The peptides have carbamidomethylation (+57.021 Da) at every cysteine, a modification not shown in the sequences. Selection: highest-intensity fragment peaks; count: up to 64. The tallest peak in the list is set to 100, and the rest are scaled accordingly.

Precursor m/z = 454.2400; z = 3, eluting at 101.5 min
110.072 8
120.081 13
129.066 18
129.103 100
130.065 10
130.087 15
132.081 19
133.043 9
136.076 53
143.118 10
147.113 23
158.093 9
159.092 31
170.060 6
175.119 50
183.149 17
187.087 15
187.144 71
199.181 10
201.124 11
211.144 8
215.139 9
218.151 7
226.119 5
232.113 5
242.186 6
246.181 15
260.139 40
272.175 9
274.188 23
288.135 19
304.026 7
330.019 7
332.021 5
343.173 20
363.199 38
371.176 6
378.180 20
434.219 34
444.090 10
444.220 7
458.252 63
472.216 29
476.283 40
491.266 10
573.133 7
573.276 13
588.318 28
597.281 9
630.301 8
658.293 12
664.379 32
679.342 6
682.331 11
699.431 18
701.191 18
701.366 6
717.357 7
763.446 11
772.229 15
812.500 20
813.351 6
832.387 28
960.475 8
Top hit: TWIKDEPLCAK
Confidence: very likely, 90%
Chemical formula: C61H97N15O18S
Monoisotopic mass: 1359.6857 Da
Mass error: +9.2 ppm
Source protein: Sentrin-specific protease 5 (SENP5, Q96HI0)
Position in protein: 69-79
Species: Homo sapiens
Precursor neutral mass: 1359.698 Da
Stretches of unproven order: T1-W2
Peak labels:
110.072 8 n/a
120.081 13 n/a
129.066 18 n/a
129.103 100 y1-H2O
130.065 10 n/a
130.087 15 y1-NH3
132.081 19 n/a
133.043 9 immonium C(cam)
136.076 53 n/a
143.118 10 n/a
147.113 23 y1
158.093 9 n/a
159.092 31 immonium W
170.060 6 n/a
175.119 50 n/a
183.149 17 n/a
187.087 15 n/a
187.144 71 n/a
199.181 10 n/a
201.124 11 y2-NH3
211.144 8 n/a
215.139 9 n/a
218.151 7 y2
226.119 5 n/a
232.113 5 n/a
242.186 6 n/a
246.181 15 n/a
260.139 40 a2
272.175 9 n/a
274.188 23 n/a
288.135 19 b2
304.026 7 n/a
330.019 7 n/a
332.021 5 n/a
343.173 20 n/a
363.199 38 n/a
371.176 6 int PLC
378.180 20 y3
434.219 34 n/a
444.090 10 n/a
444.220 7 n/a
458.252 63 n/a
472.216 29 n/a
476.283 40 n/a
491.266 10 y4
573.133 7 n/a
573.276 13 n/a
588.318 28 y5
597.281 9 n/a
630.301 8 n/a
658.293 12 n/a
664.379 32 n/a
679.342 6 n/a
682.331 11 n/a
699.431 18 n/a
701.191 18 n/a
701.366 6 n/a
717.357 7 y6
763.446 11 n/a
772.229 15 n/a
812.500 20 n/a
813.351 6 n/a
832.387 28 y7
960.475 8 y8

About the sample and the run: Sample: Homo sapiens. Sample conditions: strain: HEK293T; material: cells; method: Q Exactive, data-dependent MS/MS. Enzyme used for proteolysis: trypsin. Ions fragmented via HCD.